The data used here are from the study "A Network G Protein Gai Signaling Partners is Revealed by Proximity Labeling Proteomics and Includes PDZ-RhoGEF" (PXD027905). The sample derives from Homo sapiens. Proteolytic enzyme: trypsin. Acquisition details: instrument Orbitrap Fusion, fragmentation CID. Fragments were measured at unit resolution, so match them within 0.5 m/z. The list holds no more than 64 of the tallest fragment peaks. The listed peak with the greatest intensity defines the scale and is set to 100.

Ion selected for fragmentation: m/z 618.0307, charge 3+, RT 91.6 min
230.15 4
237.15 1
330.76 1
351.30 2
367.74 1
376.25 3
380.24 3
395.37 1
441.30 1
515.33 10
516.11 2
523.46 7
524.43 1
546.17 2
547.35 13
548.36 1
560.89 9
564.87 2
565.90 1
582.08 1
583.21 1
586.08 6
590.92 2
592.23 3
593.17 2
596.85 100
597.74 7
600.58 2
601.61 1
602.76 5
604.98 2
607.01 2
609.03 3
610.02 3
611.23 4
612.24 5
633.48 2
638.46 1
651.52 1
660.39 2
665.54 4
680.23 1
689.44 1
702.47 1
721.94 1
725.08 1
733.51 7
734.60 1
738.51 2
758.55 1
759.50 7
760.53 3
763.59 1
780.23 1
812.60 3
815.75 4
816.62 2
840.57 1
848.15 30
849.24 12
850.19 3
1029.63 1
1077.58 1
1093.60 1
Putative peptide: (tmt)-FK(tmt)M(ox)PDVHFK(tmt), probability 99%
PTMs: a TMT 6/10/11-plex tag on the N-terminus, a TMT 6/10/11-plex tag on K2, oxidation on M3 and a TMT 6/10/11-plex tag on K9
Formula: C79[13C]12H141N16[15N]3O19S
Theoretical neutral mass: 1851.0685 Da
Error: +0.9 ppm
Share of listed intensity explained: 46%
Backbone bonds with an ion: 4 of 8
Peak assignments:
376.25,y1
523.46,y2
759.50,y4
380.24,y4(2+)
547.35,b5(2+)
596.85,b6(2+)
665.54,b7(2+)
612.24,precursor-18(3+)
524.43,y2 13C
760.53,y4 13C